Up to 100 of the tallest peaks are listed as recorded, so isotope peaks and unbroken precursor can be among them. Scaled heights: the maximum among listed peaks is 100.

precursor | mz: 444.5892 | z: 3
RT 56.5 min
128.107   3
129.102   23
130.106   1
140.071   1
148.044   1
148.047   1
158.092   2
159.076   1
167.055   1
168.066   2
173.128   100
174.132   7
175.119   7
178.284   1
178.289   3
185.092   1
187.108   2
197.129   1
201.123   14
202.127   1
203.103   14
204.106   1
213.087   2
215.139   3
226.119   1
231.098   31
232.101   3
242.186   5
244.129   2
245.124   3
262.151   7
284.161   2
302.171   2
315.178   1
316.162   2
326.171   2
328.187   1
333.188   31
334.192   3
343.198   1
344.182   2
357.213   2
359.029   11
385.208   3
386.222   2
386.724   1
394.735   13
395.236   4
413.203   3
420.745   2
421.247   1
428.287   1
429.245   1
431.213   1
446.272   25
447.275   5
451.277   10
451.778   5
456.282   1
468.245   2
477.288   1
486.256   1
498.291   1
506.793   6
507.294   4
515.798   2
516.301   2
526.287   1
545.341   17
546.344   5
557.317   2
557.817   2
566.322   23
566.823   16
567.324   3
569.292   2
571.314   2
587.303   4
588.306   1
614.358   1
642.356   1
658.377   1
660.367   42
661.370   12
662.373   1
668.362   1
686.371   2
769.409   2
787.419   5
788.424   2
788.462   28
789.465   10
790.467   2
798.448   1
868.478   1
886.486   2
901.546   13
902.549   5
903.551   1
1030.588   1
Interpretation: SLTEIKDVLASR
How sure: 0.99
Elemental formula: C57H102N16O20
Precursor mass error: +0.1 ppm
Cleavages seen: 10 of 11
Organism: Escherichia coli
Order not shown by the fragments: S1-L2
Explained peaks: 158.092 (y1-NH3), 159.076 (AS internal), 173.128 (a2), 174.132 (a2 iso1), 175.119 (y1), 197.129 (LT-H2O internal), 201.123 (b2), 202.127 (b2 iso1), 203.103 (TE-CO internal), 204.106 (TE-CO internal iso1), 213.087 (TE-H2O internal), 215.139 (LT internal), 231.098 (TE internal), 232.101 (TE internal iso1), 242.186 (IK internal), 244.129 (KD internal), 245.124 (y2-NH3), 262.151 (y2), 284.161 (b3-H2O), 302.171 (b3), 315.178 (y3-H2O), 316.162 (y3-NH3), 326.171 (LTE-H2O internal), 328.187 (b6-NH3++), 333.188 (y3), 334.192 (y3 iso1), 343.198 (KDV internal), 344.182 (LTE internal), 357.213 (IKD internal), 385.208 (b7-H2O++), 386.222 (y7-NH3++), 386.724 (y7-NH3++ iso1), 394.735 (y7++), 395.236 (y7++ iso1), 413.203 (b4-H2O), 429.245 (y4-NH3), 431.213 (b4), 446.272 (y4), 447.275 (y4 iso1), 451.277 (y8++), 451.778 (y8++ iso1), 456.282 (IKDV internal), 486.256 (EIKD internal), 506.793 (y9-H2O++), 507.294 (y9-H2O++ iso1), 515.798 (y9++), 516.301 (y9++ iso1), 526.287 (b5-H2O), 545.341 (y5), 546.344 (y5 iso1), 557.317 (y10-H2O++), 557.817 (y10-H2O++ iso1), 566.322 (y10++), 566.823 (y10++ iso1), 567.324 (y10++ iso2), 642.356 (y6-H2O), 660.367 (y6), 661.370 (y6 iso1), 662.373 (y6 iso2), 769.409 (b7-H2O), 787.419 (b7), 788.424 (b7 iso1), 788.462 (y7), 789.465 (y7 iso1), 790.467 (y7 iso2), 868.478 (b8-H2O), 886.486 (b8), 901.546 (y8), 902.549 (y8 iso1), 903.551 (y8 iso2), 1030.588 (y9)

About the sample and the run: The sample originates from Escherichia coli. The study develops and validates false-discovery-rate estimation for protein-protein interactions identified by crosslinking mass spectrometry in E. coli. In this dataset, complexes affinity-purified from E. coli K12 strains with endogenously SPA-tagged RpoB, NusG or YacL were crosslinked with the photoactivatable crosslinker sulfo-SDA. Crosslinked peptides were separated by size exclusion and acquired per fraction in duplicate injections to map the binding site of YacL on RNA polymerase. Sample details: run type: fraction series; strain: K12; material: affinity pull-down eluate from cell lysate; genotype: SPA-tagged rpoB; treatment: anti-FLAG pull-down, bait RpoB; extract: sulfo-SDA crosslinked tryptic peptides, peptide size exclusion fraction; fraction: SEC fraction 11. enzyme=trypsin. The measurements were made on Orbitrap Fusion Lumos.